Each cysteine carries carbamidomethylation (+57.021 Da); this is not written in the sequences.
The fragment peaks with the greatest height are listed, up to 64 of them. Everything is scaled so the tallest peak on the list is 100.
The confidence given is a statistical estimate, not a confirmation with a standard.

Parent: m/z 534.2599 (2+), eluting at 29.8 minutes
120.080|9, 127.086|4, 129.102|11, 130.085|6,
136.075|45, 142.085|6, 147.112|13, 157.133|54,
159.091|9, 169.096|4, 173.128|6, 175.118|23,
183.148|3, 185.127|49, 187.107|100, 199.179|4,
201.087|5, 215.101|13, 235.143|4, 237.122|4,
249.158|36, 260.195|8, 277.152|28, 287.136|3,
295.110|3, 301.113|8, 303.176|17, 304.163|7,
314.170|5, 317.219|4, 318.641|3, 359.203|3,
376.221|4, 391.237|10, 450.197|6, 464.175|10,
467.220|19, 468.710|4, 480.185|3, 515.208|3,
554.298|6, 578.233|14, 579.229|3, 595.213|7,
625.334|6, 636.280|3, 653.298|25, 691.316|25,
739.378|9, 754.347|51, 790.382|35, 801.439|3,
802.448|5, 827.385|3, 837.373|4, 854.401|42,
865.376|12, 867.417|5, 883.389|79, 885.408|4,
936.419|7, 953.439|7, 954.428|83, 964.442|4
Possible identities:
  IAETWYER - 99%
Elemental formula: C49H70N12O15; Precursor error: -2.9 ppm; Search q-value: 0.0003; Order not shown by the fragments: none
Assignments: 136.075 [Imm-Y], 157.133 [a2], 159.091 [Imm-W], 175.118 [y1], 185.127 [b2], 201.087 [AE internal], 287.136 [y2-NH3], 304.163 [y2], 314.170 [b3], 318.641 [y4-NH3++], 450.197 [y3-NH3], 467.220 [y3], 468.710 [y7-H2O++], 636.280 [y4-NH3], 653.298 [y4], 754.347 [y5], 865.376 [y6-H2O], 883.389 [y6], 936.419 [y7-H2O], 954.428 [y7]

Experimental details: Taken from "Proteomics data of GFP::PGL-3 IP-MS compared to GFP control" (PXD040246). In terms of species, the sample is from Caenorhabditis elegans. Experimental condition: material: embryos; treatment: heat stress (26 °C); extract: GFP-Trap immunoprecipitation. The protein sample was treated with trypsin for digestion. Spectra were acquired by HCD fragmentation; the instrument was Orbitrap Exploris 480.